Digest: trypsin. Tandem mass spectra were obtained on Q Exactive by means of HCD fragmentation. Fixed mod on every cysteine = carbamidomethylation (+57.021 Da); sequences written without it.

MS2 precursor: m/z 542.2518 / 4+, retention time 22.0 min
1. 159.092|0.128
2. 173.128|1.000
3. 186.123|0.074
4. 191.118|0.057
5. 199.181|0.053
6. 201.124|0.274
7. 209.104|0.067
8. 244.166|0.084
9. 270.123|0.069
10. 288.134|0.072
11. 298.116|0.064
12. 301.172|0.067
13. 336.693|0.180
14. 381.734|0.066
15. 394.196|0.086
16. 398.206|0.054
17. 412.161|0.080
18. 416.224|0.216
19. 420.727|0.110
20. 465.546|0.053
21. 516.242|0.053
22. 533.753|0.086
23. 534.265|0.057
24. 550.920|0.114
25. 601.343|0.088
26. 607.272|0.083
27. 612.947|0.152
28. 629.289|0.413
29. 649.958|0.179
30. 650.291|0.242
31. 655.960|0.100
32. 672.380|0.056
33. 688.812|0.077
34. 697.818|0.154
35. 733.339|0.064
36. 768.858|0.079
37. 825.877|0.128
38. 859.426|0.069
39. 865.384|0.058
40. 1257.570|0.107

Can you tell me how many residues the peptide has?
Residue count: 20.

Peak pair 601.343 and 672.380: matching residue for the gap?
Taking the difference yields 71.037, in agreement with alanine (A), residue mass 71.037.

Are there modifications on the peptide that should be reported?
No.

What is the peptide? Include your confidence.
SLEWNAAHPEEDDAGKGSPR - confident, 99%

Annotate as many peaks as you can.
159.092 immonium W
173.128 a2
186.123 internal GK
201.124 b2
209.104 internal AH
301.172 y6++
336.693 y7++
416.224 y4
465.546 y13+++
516.242 b4
550.920 y16+++
601.343 y6
612.947 y17+++
629.289 y12++
655.960 y18+++
672.380 y7
688.812 y13-H2O++
697.818 y13++
733.339 y14++
768.858 y15++
825.877 y16++
1257.570 y12

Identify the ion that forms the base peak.
The peak at m/z 173.128 comes from a2, that is, the first 2 residues (SL), charge 1+, minus CO.

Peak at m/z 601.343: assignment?
m/z 601.343 corresponds to y6, i.e. the last 6 residues (GKGSPR), charge 1+.

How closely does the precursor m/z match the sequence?
+0.3 ppm, based on a calculated m/z of 542.2516.